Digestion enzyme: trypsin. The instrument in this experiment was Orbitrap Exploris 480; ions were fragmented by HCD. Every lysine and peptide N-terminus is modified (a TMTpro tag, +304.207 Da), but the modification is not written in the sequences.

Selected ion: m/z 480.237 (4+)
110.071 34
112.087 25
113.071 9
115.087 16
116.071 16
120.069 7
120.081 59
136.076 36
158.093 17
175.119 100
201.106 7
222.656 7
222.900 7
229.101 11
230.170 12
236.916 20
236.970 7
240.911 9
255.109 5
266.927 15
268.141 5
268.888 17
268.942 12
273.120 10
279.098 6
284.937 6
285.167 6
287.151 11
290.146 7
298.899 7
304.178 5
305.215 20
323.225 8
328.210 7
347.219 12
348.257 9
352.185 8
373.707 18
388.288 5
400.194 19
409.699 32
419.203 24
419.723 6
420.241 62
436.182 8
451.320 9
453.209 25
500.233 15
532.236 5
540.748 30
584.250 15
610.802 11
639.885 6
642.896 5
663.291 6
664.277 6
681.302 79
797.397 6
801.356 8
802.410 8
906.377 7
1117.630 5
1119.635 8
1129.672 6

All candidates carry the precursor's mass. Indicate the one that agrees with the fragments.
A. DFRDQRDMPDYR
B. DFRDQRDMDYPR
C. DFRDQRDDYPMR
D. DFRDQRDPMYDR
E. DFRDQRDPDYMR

D, namely DFRDQRDPMYDR. The b and y ion matches total 7 for A, 6 for B, 6 for C, 9 for D and 7 for E.

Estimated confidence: 99%
Peak labels: 175.119: y1; 290.146: y2; 453.209: y3; 584.250: y4; 681.302: y5; 540.748: y8(2+); 500.233: y11(3+); 420.241: b1; 419.723: b4(2+); 158.093: y1-17; 273.120: y2-17; 436.182: y3-17; 663.291: y5-18; 664.277: y5-17; 532.236: y8-17(2+); 610.802: b7-17(2+); 201.106: PM-28 internal; 229.101: PM internal; 279.098: YD internal; 285.167: QR internal; 304.178: FR internal; 400.194: RDQ internal; 419.203: FRD internal; 112.087: immonium R-17; 120.081: immonium F; 136.076: immonium Y; 305.215: whole tag